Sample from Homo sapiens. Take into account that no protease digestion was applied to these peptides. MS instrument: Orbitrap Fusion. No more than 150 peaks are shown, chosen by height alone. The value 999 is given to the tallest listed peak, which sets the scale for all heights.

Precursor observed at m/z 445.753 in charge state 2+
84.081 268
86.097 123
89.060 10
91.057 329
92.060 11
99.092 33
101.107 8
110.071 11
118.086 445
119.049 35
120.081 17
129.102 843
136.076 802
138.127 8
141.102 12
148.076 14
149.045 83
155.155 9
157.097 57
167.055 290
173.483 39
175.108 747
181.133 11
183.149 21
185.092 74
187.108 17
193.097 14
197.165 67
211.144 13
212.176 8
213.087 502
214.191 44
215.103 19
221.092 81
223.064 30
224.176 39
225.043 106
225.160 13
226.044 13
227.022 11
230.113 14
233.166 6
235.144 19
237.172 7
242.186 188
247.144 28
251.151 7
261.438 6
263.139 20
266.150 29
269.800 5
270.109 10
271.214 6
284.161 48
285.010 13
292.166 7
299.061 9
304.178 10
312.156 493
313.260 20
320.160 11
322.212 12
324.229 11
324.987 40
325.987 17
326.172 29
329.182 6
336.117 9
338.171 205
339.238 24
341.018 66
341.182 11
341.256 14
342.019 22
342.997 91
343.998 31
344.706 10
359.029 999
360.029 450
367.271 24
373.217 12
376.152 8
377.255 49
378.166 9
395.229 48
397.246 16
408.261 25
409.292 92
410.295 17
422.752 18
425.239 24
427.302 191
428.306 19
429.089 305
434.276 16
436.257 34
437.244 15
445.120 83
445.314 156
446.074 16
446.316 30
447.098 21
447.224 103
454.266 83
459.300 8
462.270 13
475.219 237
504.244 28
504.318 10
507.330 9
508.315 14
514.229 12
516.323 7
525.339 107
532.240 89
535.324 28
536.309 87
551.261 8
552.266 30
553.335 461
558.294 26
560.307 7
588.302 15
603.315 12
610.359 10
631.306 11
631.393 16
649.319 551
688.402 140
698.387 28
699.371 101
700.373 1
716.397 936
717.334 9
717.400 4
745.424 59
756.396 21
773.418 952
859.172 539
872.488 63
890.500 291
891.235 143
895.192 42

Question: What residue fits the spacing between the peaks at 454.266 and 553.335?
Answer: Between the peaks lies a gap of 99.069, matching valine (V), for which the residue mass is 99.068.

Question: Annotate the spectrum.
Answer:
m/z 118.086: y1 +V
m/z 175.108: y2 +G
m/z 338.171: y3 +Y
m/z 437.244: y4 +V
m/z 552.266: y5 +D
m/z 649.319: y6 +P
m/z 242.186: b2 +KL
m/z 339.238: b3 +P
m/z 454.266: b4 +D
m/z 553.335: b5 +V
m/z 716.397: b6 +Y
m/z 773.418: b7 +G
m/z 157.097: y2-H2O
m/z 320.160: y3-H2O
m/z 631.306: y6-H2O
m/z 224.176: b2-H2O
m/z 225.160: b2-NH3
m/z 322.212: b3-NH3
m/z 436.257: b4-H2O
m/z 535.324: b5-H2O
m/z 536.309: b5-NH3
m/z 698.387: b6-H2O
m/z 699.371: b6-NH3
m/z 756.396: b7-NH3
m/z 101.107: a1
m/z 214.191: a2
m/z 525.339: a5
m/z 688.402: a6
m/z 745.424: a7
m/z 890.500: p
m/z 183.149: int. LP-CO
m/z 185.092: int. PD-CO
m/z 187.108: int. DV-CO
m/z 193.097: int. YG-CO
m/z 211.144: int. LP
m/z 213.087: int. PD
m/z 215.103: int. DV
m/z 221.092: int. YG
m/z 235.144: int. VY-CO
m/z 263.139: int. VY
m/z 312.156: int. PDV
m/z 326.172: int. LPD
m/z 378.166: int. DVY
m/z 425.239: int. LPDV
m/z 475.219: int. PDVY
m/z 532.240: int. PDVYG
m/z 84.081: imm K-NH3
m/z 86.097: imm L/I
m/z 136.076: imm Y
m/z 700.373: b6-NH3 iso1
m/z 717.400: b6 iso1

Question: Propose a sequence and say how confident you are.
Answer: KLPDVYGV
Confidence: near certain
Lower-ranked matches: none found

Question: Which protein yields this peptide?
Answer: Dolichyl-diphosphooligosaccharide--protein glycosyltransferase 48 kDa subunit (DDOST, P39656), residues 380 to 387.

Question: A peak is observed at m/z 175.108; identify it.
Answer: Ion y2 is the peak at m/z 175.108: the last 2 residues (GV), charge 1+.